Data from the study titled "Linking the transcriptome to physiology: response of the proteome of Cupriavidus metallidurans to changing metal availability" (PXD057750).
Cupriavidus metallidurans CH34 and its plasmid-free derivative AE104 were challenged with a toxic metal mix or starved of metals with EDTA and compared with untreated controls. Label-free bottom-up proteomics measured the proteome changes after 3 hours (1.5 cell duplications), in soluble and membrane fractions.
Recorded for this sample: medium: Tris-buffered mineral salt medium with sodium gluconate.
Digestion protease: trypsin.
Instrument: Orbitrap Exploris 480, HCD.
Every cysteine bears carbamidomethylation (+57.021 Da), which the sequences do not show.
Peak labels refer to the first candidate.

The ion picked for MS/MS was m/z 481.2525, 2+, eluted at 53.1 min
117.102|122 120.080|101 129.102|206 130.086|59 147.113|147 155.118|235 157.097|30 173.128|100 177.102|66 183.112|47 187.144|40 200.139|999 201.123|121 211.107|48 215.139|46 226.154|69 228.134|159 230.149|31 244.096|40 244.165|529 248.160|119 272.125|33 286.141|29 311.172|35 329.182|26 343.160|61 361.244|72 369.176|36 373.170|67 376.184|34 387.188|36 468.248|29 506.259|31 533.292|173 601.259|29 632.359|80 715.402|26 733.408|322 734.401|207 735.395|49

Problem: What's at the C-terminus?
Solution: Lysine (K).

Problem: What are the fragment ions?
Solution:
147.113	y1
244.165	y2
506.259	y4
228.134	b2
343.160	b3
129.102	y1-H2O
130.086	y1-NH3
226.154	y2-H2O
211.107	b2-NH3
200.139	a2
376.184	internal DLF
120.080	F immonium

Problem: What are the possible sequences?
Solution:
* VQDLFDPK	secure

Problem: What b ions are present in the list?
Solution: b2 and b3.

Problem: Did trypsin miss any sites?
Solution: No, none.